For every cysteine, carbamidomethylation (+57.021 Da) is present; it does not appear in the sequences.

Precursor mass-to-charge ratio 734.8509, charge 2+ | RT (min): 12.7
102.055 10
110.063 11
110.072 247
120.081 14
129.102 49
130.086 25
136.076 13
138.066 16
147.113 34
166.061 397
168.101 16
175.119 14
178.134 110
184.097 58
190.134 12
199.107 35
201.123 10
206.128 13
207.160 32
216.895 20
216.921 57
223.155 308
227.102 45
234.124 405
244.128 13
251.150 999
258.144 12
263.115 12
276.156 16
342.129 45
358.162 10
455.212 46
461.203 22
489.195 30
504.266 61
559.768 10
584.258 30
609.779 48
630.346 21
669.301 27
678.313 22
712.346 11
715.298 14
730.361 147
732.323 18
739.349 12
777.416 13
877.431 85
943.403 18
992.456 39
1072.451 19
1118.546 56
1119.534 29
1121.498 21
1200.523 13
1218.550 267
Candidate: LHPEDFPEK(succ)EK - 99%
Mods: succinylation on K9 | Formula: C66H97N15O23 | Calculated monoisotopic mass: 1467.6882 Da | Intensity explained: 65% | Bonds covered: 9 of 10 | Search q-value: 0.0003 | Source protein: NADH dehydrogenase [ubiquinone] 1 subunit C2 (Ndufc2, Q9CQ54) | Location: 96-106 | Protein's organism: Mus musculus | Precursor neutral mass: 1467.687 Da | Stretches of unproven order: P7-E8
Fragment assignments:
b2+ 251.150
a2+ 223.155
y9+ 1218.550
imm H 110.072
y5+ 730.361
y6+ 877.431
y3+ 504.266
y1-H2O+ 129.102
y9++ 609.779
internal-PEK(succ) 455.212
internal-PED 342.129
internal-PE 227.102
y7+ 992.456
internal-PE-CO 199.107
y1+ 147.113
internal-PEDF 489.195
internal-PEK(succ)E 584.258
y10-H2O++ 669.301
y1-NH3+ 130.086
y10++ 678.313
y8+ 1121.498
y2+ 276.156
internal-PEDFPE 715.298
imm F 120.081
y2-H2O+ 258.144
y5-H2O+ 712.346
internal-EK(succ) 358.162
imm E 102.055

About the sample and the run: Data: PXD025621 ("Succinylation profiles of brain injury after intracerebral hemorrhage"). Sample from Mus musculus. Sample conditions: strain: C57BL/6; material: brain tissue; treatment: sham (saline injection); time: 3 days after surgery; extract: succinyllysine-enriched peptides. The proteins underwent trypsin digestion. Setup: Q Exactive HF, HCD.